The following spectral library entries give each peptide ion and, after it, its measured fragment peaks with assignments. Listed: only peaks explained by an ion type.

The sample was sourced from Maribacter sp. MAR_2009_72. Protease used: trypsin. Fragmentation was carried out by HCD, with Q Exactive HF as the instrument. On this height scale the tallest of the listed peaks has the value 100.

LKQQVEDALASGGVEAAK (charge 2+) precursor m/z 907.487
129.102 66 = y1-H2O / 147.113 17 = y1 / 218.150 17 = y2 /
242.186 40 = b2 / 257.123 19 = QQ internal / 289.187 23 = y3 /
356.192 10 = QQV internal / 370.245 42 = b3 / 400.218 8 = y4-H2O /
418.229 26 = y4 / 481.276 12 = b4-NH3 / 485.234 8 = QQVE internal /
498.301 6 = b4 / 569.377 12 = a5 / 574.316 10 = y6 /
580.345 10 = b5-NH3 / 597.369 18 = b5 / 631.339 25 = y7 /
718.372 72 = y8 / 726.414 14 = b6 / 777.891 47 = y16-H2O++ /
789.409 77 = y9 / 841.432 12 = b7 / 850.944 28 = y17++ /
898.970 20 = prec-NH3++ / 902.490 43 = y10 / 912.472 16 = b8 /
973.530 55 = y11 / 1025.559 22 = b9 / 1088.561 49 = y12 /
1096.593 13 = b10 / 1199.597 10 = y13-H2O / 1200.568 11 = y13-NH3 /
1217.598 100 = y13 / 1316.670 63 = y14 / 1396.746 8 = b14 /
1427.703 23 = y15-NH3 / 1525.793 8 = b15 / 1555.755 18 = y16-NH3 /
1572.788 14 = y16
Certainty: 0.99

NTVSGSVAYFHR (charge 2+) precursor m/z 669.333
110.071 4 = H immonium / 136.076 4 = Y immonium / 171.113 3 = VA internal /
173.128 7 = TV-CO internal / 175.119 22 = y1 / 187.108 6 = VS internal /
188.103 32 = a2 / 198.087 27 = b2-H2O / 201.123 3 = TV internal /
216.098 51 = b2 / 287.172 5 = a3 / 295.150 3 = y2-NH3 /
297.156 26 = b3-H2O / 312.178 10 = y2 / 315.166 15 = b3 /
384.189 3 = b4-H2O / 402.197 5 = b4 / 459.247 12 = y3 /
468.735 3 = y8++ / 512.251 7 = y9++ / 561.786 3 = y10++ /
622.303 17 = y4 / 627.308 2 = b7-H2O / 676.317 3 = y5-NH3 /
693.344 33 = y5 / 792.413 14 = y6 / 879.439 12 = y7 /
919.450 2 = y8-NH3 / 936.469 33 = y8 / 1005.484 6 = y9-H2O /
1006.473 4 = y9-NH3 / 1023.499 100 = y9 / 1122.569 27 = y10
Certainty: 0.99

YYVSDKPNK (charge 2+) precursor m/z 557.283
84.081 8 = K-NH3 immonium / 129.102 19 = y1-H2O / 130.086 5 = y1-NH3 /
136.075 97 = Y immonium / 147.112 7 = y1 / 235.144 9 = y4-NH3++ /
244.131 6 = y2-NH3 / 299.139 100 = a2 / 327.133 42 = b2 /
340.197 5 = y3-H2O / 358.209 26 = y3 / 394.220 5 = y7++ /
430.229 4 = VSDK internal / 486.304 14 = y4 / 688.363 29 = y6 /
787.428 53 = y7 / 950.484 4 = y8
Certainty: 0.99